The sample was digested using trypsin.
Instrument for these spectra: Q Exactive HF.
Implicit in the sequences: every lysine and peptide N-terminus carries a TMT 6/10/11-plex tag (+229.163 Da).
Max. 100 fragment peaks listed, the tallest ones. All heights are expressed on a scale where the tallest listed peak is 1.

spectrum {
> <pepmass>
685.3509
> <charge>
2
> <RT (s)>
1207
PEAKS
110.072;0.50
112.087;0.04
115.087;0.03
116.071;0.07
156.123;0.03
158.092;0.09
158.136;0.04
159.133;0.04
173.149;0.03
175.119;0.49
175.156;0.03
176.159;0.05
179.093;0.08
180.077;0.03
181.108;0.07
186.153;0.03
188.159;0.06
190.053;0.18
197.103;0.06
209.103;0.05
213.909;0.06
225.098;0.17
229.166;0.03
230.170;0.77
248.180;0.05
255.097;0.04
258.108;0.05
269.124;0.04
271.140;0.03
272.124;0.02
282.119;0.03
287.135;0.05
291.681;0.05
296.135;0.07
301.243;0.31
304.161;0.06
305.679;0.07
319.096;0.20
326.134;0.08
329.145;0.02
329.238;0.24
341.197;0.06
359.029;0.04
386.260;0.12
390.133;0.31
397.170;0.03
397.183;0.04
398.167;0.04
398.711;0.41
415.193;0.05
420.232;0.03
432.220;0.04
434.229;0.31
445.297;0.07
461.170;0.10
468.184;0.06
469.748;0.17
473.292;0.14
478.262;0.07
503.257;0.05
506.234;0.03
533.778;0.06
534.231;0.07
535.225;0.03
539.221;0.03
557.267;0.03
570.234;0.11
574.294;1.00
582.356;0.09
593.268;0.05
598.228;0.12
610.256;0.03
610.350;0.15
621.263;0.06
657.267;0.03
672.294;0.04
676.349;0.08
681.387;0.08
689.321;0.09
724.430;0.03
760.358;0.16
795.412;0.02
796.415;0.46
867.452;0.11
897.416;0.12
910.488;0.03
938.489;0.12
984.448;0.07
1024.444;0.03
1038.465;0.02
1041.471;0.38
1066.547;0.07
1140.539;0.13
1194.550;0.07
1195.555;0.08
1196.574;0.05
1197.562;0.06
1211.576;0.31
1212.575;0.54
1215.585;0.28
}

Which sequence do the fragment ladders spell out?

The uncharged mass of the precursor at m/z 685.3509 (2+) is 1368.687 Da.

From a start of water plus a proton (19.018), the y ions read from the C-terminal end:
y1 175.119: +156.101 = R
y2 304.161: +129.042 = E
y3 432.220: +128.059 = Q
y4 503.257: +71.037 = A
y5 574.294: +71.037 = A
y6 689.321: +115.027 = D
y7 760.358: +71.037 = A
y8 897.416: +137.058 = H
y9 984.448: +87.032 = S
y10 1041.471: +57.023 = G
Intact peptide (MH+) less the final y ion: 328.22 = V with the terminal +229.16

b ladder as read from the N-terminus, with a proton (1.007) as the base:
b1 329.238: +328.231 = V with the terminal +229.16
b2 386.260: +57.022 = G
b3 473.292: +87.032 = S
b4 610.350: +137.058 = H
b5 681.387: +71.037 = A
b6 796.415: +115.028 = D
b7 867.452: +71.037 = A
b8 938.489: +71.037 = A
b9 1066.547: +128.058 = Q
MH+ minus water minus the last b ion: 285.14 = a gap (could be E + R, or V + W, in either order)

Assigned peptide VGSHADAAQER, theoretical mass 1368.695 Da.

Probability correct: 0.99
Explained peaks:
- y1, 175.12
- y2, 304.16
- y3, 432.22
- y4, 503.26
- y5, 574.29
- y6, 689.32
- y7, 760.36
- y8, 897.42
- y9, 984.45
- y10, 1041.47
- b1, 329.24
- b2, 386.26
- b3, 473.29
- b4, 610.35
- b5, 681.39
- b5++, 341.20
- b6, 796.42
- b6++, 398.71
- b7, 867.45
- b7++, 434.23
- b8, 938.49
- b8++, 469.75
- b9, 1066.55
- b9++, 533.78
- y1-NH3, 158.09
- y2-NH3, 287.14
- y3-NH3, 415.19
- y5-NH3, 557.27
- y6-NH3, 672.29
- y10-NH3, 1024.44
- a1, 301.24
- a3, 445.30
- a4, 582.36
- a8, 910.49
- p-H2O++, 676.35
- internal HA-CO, 181.11
- internal SH-CO, 197.10
- internal HA, 209.10
- internal SH, 225.10
- internal QE, 258.11
- internal AAQ, 271.14
- internal GSH, 282.12
- internal SHA, 296.14
- internal AQE, 329.15
- H immonium, 110.07
- R-NH3 immonium, 112.09
- intact tag, 230.17